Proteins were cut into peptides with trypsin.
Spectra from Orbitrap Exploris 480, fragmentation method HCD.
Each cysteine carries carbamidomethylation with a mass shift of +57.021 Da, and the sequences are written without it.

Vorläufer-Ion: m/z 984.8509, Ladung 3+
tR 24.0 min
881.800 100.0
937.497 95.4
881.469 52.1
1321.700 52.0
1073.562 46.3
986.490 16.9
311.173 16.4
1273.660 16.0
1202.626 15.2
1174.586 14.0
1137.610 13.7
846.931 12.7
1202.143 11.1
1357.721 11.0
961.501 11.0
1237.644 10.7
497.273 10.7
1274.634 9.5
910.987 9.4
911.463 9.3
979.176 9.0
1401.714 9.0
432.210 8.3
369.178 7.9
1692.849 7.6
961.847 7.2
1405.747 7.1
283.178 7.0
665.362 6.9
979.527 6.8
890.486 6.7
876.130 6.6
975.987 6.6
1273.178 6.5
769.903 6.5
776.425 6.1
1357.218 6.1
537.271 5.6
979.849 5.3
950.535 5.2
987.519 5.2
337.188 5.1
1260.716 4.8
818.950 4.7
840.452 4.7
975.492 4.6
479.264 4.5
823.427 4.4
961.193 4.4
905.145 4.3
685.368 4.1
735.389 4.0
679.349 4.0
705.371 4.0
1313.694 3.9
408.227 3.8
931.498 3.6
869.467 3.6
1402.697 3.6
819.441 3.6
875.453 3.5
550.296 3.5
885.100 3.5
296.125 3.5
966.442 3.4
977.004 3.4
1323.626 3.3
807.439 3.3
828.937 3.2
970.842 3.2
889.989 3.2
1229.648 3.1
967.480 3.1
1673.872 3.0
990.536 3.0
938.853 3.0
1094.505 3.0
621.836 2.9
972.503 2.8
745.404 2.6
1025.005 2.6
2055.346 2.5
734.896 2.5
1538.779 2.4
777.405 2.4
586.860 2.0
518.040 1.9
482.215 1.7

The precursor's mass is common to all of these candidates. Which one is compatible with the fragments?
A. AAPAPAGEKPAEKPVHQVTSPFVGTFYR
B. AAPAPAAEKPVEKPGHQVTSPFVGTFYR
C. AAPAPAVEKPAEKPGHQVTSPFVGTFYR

B, that is, AAPAPAAEKPVEKPGHQVTSPFVGTFYR. Matched fragment ions of the b and y series: 21 for A, 29 for B and 24 for C.

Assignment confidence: secure, 98%
Interpreted peaks: y9 = 1073.562, y9^2+ = 537.271, y10 = 1174.586, y11 = 1273.660, y12 = 1401.714, y13 = 1538.779, y13^2+ = 769.903, y15 = 1692.849, y15^2+ = 846.931, y16^2+ = 910.987, y17^2+ = 975.492, y20^2+ = 1137.610, y21^2+ = 1202.143, y22^2+ = 1237.644, y23^2+ = 1273.178, y24^2+ = 1321.700, y25^2+ = 1357.218, y25^3+ = 905.145, y26^2+ = 1405.747, y26^3+ = 937.497, b4 = 311.173, b5 = 408.227, b6 = 479.264, b7 = 550.296, b8 = 679.349, b9 = 807.439, b13 = 1260.716, b14 = 1357.721, b16^2+ = 776.425, b17^2+ = 840.452, b18^2+ = 889.989, b13-18^2+ = 621.836, b18-17^2+ = 881.469, b19-18^2+ = 931.498, a4 = 283.178, parent-17^3+ = 979.176, internal-APAP = 337.188, internal-PAAE = 369.178, internal-PAAEK = 497.273, b18^2+ M+1 = 890.486, y17^2+ M+1 = 975.987